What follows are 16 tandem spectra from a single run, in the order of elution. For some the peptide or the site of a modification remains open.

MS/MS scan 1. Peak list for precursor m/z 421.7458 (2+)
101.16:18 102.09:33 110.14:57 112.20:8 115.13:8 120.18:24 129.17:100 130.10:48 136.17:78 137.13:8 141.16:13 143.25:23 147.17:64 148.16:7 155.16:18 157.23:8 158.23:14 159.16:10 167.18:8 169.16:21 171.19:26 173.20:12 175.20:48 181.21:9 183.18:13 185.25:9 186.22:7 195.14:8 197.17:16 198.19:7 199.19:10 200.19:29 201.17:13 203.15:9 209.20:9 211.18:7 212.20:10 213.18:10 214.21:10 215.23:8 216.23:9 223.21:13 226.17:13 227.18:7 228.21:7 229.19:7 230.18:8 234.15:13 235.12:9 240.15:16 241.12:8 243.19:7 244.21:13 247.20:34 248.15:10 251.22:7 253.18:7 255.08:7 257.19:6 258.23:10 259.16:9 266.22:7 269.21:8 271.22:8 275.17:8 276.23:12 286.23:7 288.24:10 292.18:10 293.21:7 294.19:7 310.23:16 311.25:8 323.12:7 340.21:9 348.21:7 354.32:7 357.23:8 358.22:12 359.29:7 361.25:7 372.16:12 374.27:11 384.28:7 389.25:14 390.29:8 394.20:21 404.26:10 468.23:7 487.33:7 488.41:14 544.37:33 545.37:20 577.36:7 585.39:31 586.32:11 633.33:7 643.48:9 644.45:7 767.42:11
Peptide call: KERANPK
Confidence: very likely
Fragment ions:
  101.16 a1
  129.17 y1-H2O
  147.17 y1
  226.17 y2-H2O
  230.18 a2
  240.15 b2-H2O
  244.21 y2
  258.23 b2
  358.22 y3
  468.23 b4-NH3
  585.39 y5
  586.32 y5 iso1

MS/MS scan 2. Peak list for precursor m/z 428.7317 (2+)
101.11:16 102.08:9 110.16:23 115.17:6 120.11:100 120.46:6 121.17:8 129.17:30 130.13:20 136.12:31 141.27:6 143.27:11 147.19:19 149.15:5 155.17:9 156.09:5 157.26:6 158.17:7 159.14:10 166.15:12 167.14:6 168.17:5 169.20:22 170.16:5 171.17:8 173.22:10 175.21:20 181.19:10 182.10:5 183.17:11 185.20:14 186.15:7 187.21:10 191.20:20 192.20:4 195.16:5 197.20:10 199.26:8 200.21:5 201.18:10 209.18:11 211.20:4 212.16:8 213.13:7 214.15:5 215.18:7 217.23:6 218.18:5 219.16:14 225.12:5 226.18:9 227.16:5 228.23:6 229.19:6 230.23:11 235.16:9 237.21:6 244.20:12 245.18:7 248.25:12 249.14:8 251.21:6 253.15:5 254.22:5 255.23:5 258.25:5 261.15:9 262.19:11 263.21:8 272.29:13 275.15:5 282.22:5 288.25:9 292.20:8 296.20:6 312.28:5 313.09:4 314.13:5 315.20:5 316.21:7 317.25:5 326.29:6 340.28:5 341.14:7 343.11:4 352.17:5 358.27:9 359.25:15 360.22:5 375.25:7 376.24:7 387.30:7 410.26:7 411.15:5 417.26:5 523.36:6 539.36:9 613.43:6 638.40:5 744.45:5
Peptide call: FAVYQTK
Confidence: likely
Fragment ions:
  129.17 y1-H2O
  136.12 imm. Y
  147.19 y1
  191.20 a2
  201.18 b2-H2O
  219.16 b2
  230.23 y2-H2O
  248.25 y2
  358.27 y3-H2O
  359.25 y3-NH3
  360.22 y3-NH3 iso1
  539.36 y4
  638.40 y5

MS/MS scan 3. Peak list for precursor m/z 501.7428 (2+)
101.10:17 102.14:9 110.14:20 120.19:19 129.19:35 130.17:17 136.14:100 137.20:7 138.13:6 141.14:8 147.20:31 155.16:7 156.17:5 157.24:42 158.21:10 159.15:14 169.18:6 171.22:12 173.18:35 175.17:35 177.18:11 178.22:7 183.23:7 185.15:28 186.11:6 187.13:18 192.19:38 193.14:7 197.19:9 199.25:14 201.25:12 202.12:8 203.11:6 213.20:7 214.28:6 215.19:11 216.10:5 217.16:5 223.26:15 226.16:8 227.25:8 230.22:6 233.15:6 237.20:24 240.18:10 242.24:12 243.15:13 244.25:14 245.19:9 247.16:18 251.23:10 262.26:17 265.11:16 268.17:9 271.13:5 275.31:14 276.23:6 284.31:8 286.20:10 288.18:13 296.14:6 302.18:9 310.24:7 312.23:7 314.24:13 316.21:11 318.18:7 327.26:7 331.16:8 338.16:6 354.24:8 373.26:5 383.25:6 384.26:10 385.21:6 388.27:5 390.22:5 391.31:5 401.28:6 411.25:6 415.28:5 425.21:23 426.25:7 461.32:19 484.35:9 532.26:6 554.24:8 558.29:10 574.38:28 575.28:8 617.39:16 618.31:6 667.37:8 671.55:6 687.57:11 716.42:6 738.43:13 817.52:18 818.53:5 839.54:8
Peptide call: YTALEYDK
Confidence: near certain
Fragment ions:
  129.19 y1-H2O
  147.20 y1
  237.20 a2
  247.16 b2-H2O
  262.26 y2
  265.11 b2
  318.18 b3-H2O
  425.21 y3
  426.25 y3 iso1
  554.24 y4
  667.37 y5
  738.43 y6
  839.54 y7

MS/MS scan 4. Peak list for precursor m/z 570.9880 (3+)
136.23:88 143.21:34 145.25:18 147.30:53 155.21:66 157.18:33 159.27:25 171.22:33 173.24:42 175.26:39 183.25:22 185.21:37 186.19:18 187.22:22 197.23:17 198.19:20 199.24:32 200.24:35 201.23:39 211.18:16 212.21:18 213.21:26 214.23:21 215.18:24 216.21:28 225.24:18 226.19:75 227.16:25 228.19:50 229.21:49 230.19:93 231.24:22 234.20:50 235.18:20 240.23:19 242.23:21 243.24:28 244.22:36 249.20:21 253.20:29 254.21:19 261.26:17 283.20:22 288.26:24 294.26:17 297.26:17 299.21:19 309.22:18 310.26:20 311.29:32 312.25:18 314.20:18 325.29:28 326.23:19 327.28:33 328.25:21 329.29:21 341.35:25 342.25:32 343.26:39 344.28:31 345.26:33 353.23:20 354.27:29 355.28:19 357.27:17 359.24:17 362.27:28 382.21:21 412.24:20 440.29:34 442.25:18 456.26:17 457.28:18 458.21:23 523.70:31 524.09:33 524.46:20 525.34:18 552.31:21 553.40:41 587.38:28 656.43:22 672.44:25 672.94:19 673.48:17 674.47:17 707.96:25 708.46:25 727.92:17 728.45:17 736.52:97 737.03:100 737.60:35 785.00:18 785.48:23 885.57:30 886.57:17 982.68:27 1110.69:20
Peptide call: unidentified

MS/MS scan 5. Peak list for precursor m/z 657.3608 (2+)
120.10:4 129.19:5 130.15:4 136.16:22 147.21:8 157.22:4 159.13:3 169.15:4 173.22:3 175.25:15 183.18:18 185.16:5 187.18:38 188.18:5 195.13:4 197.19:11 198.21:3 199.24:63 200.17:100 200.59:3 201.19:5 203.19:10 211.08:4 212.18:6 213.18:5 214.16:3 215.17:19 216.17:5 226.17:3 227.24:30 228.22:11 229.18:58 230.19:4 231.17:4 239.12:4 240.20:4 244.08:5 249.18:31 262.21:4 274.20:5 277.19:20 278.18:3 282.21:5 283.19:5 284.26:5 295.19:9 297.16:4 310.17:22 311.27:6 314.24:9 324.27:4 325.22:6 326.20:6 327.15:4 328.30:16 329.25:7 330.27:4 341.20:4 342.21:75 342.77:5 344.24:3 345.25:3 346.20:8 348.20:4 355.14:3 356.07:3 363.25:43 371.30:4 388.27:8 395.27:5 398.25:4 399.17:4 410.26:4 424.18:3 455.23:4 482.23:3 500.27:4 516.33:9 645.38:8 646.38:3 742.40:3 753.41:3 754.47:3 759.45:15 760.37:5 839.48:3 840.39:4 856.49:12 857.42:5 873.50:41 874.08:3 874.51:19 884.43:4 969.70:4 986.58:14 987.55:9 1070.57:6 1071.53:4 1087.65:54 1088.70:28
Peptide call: IITINNEQNVR
Confidence: near certain
Fragment ions:
  157.22 y1-H2O
  175.25 y1
  199.24 a2
  227.24 b2
  274.20 y2
  310.17 b3-H2O
  314.24 y5-H2O^2
  328.30 b3
  388.27 y3
  516.33 y4
  645.38 y5
  646.38 y5 iso1
  742.40 y6-NH3
  759.45 y6
  760.37 y6 iso1
  856.49 y7-NH3
  857.42 y7-NH3 iso1
  873.50 y7
  986.58 y8
  987.55 y8 iso1
  1070.57 y9-NH3
  1071.53 y9-NH3 iso1
  1087.65 y9
  1088.70 y9 iso1

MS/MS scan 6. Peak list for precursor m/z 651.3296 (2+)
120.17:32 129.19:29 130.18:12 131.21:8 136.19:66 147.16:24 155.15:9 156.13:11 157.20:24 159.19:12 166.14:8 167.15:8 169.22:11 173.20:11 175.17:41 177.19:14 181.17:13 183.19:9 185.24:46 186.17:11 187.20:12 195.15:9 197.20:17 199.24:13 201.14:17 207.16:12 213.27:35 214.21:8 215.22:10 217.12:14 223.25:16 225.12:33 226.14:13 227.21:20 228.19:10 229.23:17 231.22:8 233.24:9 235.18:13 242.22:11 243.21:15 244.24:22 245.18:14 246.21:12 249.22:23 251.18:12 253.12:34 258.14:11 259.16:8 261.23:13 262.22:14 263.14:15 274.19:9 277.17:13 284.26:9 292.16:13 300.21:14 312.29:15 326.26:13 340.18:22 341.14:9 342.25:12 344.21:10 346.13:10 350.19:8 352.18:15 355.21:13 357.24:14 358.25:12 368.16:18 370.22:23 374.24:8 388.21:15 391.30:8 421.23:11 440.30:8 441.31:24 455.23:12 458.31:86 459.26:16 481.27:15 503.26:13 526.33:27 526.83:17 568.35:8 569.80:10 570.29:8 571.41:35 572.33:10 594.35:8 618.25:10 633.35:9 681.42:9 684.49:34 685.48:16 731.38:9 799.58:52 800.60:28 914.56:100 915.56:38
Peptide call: YSHDDLLPVSR
Confidence: near certain
Fragment ions:
  157.20 y1-H2O
  175.17 y1
  223.25 a2
  251.18 b2
  262.22 y2
  344.21 y3-NH3
  370.22 b3-H2O
  388.21 b3
  440.30 y4-H2O
  441.31 y4-NH3
  458.31 y4
  459.26 y4 iso1
  503.26 b4
  571.41 y5
  572.33 y5 iso1
  618.25 b5
  684.49 y6
  685.48 y6 iso1
  731.38 b6
  799.58 y7
  800.60 y7 iso1
  914.56 y8
  915.56 y8 iso1

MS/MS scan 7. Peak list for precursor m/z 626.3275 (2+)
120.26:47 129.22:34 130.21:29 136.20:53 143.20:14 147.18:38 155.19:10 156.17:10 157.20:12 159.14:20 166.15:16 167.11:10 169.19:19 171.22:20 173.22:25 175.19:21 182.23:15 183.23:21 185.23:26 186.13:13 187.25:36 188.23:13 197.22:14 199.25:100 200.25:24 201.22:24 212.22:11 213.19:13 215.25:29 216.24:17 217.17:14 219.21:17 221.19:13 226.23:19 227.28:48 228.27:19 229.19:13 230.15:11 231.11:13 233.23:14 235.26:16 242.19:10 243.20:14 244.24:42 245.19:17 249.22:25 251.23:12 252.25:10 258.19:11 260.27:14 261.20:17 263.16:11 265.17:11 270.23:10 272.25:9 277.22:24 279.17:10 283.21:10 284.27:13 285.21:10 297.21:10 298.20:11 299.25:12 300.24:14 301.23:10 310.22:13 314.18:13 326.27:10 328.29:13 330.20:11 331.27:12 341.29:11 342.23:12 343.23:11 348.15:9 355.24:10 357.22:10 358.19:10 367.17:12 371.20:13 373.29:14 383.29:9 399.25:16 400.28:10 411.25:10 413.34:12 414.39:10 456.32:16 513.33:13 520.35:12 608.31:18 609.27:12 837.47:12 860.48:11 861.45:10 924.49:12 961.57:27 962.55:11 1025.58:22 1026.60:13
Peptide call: no peptide assigned

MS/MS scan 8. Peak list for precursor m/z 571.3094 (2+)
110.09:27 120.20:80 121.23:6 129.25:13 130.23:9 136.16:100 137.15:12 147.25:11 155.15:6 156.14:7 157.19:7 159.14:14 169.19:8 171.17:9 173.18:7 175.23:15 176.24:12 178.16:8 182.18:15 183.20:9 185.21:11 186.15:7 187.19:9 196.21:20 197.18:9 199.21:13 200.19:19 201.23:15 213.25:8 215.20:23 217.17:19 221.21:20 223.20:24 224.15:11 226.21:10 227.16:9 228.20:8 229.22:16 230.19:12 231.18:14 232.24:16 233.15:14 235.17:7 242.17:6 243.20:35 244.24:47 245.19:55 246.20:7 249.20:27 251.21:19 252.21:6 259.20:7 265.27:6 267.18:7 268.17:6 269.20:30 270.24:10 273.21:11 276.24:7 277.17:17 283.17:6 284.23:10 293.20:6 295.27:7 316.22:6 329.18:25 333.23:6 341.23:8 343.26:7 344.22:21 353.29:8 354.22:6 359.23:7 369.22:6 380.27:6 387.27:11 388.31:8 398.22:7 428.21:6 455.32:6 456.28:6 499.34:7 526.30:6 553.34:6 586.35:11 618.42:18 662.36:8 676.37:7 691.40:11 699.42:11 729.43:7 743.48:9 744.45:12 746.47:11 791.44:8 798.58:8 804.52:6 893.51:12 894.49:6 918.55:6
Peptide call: DEVVLGVADPK
Confidence: very likely
Fragment ions:
  129.25 y1-H2O
  147.25 y1
  217.17 a2
  226.21 y2-H2O
  244.24 y2
  245.19 b2
  316.22 a3
  344.22 b3
  359.23 y3
  586.35 y6
  699.42 y7
  798.58 y8

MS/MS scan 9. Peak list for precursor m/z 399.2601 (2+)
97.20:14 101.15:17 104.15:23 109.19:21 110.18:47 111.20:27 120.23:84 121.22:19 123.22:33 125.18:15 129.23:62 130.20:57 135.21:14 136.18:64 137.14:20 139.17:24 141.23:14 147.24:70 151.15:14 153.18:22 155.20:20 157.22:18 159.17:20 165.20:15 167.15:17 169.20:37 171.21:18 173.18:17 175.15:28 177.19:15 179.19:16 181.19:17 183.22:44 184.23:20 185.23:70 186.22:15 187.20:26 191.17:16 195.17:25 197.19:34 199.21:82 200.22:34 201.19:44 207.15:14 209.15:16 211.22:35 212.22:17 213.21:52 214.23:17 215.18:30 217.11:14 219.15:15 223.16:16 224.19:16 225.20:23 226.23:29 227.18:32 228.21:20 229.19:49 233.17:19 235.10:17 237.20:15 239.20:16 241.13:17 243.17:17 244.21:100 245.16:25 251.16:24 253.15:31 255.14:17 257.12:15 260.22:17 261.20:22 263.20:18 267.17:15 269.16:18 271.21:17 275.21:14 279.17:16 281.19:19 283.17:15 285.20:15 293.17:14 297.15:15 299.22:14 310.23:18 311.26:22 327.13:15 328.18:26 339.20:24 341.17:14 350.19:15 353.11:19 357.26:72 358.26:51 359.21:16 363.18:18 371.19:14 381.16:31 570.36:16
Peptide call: IDVILPK
Confidence: toss-up
Fragment ions:
  129.23 y1-H2O
  147.24 y1
  201.19 a2
  211.22 b2-H2O
  229.19 b2
  244.21 y2
  310.23 b3-H2O
  328.18 b3
  357.26 y3

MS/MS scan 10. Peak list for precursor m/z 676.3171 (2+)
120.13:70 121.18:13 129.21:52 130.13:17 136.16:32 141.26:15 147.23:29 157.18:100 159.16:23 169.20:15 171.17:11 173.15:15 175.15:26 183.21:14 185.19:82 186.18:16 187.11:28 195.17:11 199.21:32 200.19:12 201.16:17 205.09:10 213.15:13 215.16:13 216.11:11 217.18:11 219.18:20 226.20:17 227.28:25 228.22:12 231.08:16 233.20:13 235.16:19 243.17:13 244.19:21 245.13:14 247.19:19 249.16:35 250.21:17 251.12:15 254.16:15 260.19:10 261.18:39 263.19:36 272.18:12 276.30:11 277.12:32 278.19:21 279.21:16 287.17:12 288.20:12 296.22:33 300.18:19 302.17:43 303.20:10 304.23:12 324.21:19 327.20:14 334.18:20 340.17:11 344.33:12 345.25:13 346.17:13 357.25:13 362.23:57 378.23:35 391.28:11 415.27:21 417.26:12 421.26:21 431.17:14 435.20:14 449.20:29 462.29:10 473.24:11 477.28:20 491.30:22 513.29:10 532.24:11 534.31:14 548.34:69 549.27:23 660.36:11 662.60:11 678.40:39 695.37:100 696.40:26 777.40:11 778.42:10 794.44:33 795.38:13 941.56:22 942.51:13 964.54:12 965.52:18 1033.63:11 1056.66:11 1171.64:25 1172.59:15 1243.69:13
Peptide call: not identified

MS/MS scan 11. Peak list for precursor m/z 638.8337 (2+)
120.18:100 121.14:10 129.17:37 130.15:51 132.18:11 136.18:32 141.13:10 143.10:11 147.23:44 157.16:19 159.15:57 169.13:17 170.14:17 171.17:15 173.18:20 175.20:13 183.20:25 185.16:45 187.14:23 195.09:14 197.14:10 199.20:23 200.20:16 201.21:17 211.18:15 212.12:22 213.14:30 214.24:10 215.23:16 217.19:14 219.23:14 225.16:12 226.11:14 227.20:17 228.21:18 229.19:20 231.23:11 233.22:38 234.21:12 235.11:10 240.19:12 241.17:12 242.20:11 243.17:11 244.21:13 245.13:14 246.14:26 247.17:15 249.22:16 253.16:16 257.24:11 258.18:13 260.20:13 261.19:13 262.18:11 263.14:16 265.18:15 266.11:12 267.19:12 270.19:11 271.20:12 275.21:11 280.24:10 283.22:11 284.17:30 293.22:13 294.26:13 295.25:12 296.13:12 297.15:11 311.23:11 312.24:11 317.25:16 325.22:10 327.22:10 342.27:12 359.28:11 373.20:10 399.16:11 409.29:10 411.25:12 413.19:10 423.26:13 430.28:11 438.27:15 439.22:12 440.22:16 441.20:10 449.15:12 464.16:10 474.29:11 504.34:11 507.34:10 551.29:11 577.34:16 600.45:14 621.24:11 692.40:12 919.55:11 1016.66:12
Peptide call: WTEEMGLALVK
Confidence: very likely
Fragment ions:
  129.17 y1-H2O
  147.23 y1
  228.21 y2-H2O
  246.14 y2
  260.20 a2
  270.19 b2-H2O
  359.28 y3
  399.16 b3-H2O
  430.28 y4
  600.45 y6

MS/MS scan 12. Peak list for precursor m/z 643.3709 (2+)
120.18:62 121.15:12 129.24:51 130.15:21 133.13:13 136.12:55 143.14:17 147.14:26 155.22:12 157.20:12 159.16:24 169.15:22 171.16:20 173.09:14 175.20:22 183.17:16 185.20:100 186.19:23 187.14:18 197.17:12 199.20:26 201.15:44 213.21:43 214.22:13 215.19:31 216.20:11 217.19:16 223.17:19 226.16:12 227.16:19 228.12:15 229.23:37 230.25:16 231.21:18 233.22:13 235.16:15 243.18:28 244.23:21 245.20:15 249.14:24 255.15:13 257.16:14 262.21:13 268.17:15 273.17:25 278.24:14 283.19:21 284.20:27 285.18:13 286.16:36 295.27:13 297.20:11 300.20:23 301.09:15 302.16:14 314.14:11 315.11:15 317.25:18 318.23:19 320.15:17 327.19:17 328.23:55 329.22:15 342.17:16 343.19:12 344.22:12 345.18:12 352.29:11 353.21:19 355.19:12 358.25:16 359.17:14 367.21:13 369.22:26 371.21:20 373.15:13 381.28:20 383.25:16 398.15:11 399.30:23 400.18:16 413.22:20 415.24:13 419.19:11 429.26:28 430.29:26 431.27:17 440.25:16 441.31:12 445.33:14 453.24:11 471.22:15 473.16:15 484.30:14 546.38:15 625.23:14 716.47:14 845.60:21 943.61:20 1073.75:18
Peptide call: VIDIEAVTQAVK
Confidence: very likely
Fragment ions:
  129.24 y1-H2O
  147.14 y1
  185.20 a2
  213.21 b2
  229.23 y2-NH3
  300.20 a3 or y3-NH3
  317.25 y3
  328.23 b3
  413.22 a4
  445.33 y4
  546.38 y5
  716.47 y7
  845.60 y8
  1073.75 y10

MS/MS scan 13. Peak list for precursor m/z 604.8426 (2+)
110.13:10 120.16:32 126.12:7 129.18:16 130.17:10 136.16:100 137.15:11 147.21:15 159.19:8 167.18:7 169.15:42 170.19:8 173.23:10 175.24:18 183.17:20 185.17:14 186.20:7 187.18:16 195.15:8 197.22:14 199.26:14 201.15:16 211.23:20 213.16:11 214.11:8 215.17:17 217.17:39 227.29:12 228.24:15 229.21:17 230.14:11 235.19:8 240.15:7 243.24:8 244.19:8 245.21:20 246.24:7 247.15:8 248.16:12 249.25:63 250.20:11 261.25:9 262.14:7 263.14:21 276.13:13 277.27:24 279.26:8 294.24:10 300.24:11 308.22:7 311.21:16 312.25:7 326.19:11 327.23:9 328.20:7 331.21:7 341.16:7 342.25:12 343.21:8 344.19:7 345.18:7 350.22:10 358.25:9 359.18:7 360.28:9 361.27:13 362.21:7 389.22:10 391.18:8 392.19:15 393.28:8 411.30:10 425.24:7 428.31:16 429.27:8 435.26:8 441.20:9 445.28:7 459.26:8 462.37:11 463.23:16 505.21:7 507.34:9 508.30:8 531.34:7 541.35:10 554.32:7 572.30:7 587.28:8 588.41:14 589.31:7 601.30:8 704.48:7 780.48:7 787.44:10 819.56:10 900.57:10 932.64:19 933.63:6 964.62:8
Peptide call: YLLDLETITK
Confidence: very likely
Fragment ions:
  129.18 y1-H2O
  147.21 y1
  248.16 y2
  249.25 a2
  277.27 b2
  361.27 y3
  445.28 y4-NH3
  462.37 y4
  505.21 b4
  704.48 y6
  819.56 y7
  932.64 y8

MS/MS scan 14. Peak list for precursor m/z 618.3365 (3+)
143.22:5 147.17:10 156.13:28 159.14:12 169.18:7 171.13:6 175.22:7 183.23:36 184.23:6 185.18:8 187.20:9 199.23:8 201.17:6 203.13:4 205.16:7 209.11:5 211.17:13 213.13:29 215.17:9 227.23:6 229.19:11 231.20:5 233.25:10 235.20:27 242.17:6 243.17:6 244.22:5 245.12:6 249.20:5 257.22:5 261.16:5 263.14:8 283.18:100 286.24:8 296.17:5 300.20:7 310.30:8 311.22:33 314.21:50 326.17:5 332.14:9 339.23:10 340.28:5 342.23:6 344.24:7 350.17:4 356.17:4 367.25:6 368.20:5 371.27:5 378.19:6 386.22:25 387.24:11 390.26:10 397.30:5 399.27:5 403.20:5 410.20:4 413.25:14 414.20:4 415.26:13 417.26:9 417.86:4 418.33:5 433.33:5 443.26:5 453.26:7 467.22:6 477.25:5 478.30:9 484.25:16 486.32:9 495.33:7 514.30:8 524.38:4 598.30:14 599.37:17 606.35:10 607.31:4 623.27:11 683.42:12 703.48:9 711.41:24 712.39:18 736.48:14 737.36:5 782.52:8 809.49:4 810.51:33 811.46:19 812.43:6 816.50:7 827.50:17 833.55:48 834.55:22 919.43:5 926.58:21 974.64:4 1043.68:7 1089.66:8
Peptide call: TFHPDIVPLPLQQGYK
Confidence: near certain
Fragment ions:
  147.17 y1
  231.20 b2-H2O
  249.20 b2
  310.30 y2
  367.25 y3
  386.22 b3
  417.26 y7^2
  478.30 y4-NH3
  495.33 y4
  598.30 b5
  606.35 y5-NH3
  607.31 y5-NH3 iso1
  623.27 y5
  683.42 a6
  711.41 b6
  736.48 y6
  737.36 y6 iso1
  810.51 b7
  811.46 b7 iso1
  816.50 y7-NH3
  833.55 y7
  834.55 y7 iso1
  1043.68 y9

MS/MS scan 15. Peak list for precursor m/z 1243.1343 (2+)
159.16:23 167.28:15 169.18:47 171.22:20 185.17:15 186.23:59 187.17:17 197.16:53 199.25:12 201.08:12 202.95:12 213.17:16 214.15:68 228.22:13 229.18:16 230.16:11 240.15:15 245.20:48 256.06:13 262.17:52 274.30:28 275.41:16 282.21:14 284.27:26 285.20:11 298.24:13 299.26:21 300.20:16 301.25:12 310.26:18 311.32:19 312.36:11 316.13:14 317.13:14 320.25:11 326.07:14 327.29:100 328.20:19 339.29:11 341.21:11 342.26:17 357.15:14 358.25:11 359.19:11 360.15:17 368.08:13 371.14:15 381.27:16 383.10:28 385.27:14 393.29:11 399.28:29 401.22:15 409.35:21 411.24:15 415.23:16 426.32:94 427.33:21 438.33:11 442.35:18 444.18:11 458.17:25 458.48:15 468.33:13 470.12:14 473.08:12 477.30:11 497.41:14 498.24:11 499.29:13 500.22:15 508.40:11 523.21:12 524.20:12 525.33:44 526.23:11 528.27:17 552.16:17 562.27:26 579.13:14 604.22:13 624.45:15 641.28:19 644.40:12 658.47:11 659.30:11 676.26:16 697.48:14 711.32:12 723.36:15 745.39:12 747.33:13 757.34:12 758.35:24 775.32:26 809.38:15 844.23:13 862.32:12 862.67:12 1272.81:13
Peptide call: no confident match

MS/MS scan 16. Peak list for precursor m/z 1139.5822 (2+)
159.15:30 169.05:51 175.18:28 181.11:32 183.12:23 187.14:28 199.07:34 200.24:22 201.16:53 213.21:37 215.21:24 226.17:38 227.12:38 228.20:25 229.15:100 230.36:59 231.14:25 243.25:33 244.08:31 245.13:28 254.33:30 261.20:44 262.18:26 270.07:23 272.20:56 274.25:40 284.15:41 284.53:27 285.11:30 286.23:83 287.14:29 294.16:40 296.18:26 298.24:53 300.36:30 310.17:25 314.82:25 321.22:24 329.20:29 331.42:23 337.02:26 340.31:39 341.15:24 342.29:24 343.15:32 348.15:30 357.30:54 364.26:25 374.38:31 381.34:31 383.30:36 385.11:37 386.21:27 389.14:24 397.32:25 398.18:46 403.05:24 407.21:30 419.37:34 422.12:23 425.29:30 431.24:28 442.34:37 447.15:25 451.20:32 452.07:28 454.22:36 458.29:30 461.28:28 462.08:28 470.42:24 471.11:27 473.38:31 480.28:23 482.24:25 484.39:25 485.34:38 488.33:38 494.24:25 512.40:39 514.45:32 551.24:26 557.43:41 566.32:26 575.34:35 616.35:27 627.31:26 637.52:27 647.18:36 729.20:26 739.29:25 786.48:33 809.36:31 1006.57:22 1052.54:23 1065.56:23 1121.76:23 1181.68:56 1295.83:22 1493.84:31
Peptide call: DIGVVTAEQAIEWGFSGVMLR
Confidence: likely
Fragment ions:
  159.15 imm. W
  175.18 y1
  201.16 a2
  229.15 b2
  286.23 b3
  385.11 b4
  419.37 y3
  484.39 b5
  557.43 y5-H2O or a6
  575.34 y5
  809.36 y7
  1052.54 y9
  1181.68 y10
  1493.84 y13

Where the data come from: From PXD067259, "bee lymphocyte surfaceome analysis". The sample under study is from Apis mellifera. Hemolymph hemocytes pelleted, washed with EDTA-DPBS or EDTA-ABC, cell-surface shaving with trypsin 1 h at 37°C, supernatant further digested 16 h, Omix tip cleanup; nano LC (uPAC column) on Orbitrap Exploris 240, 60 min DDA shotgun. Proteolysis: trypsin. Instrument: Orbitrap Exploris 240 (fragmentation by HCD). Fragments were measured at unit resolution, so match them within 0.5 m/z.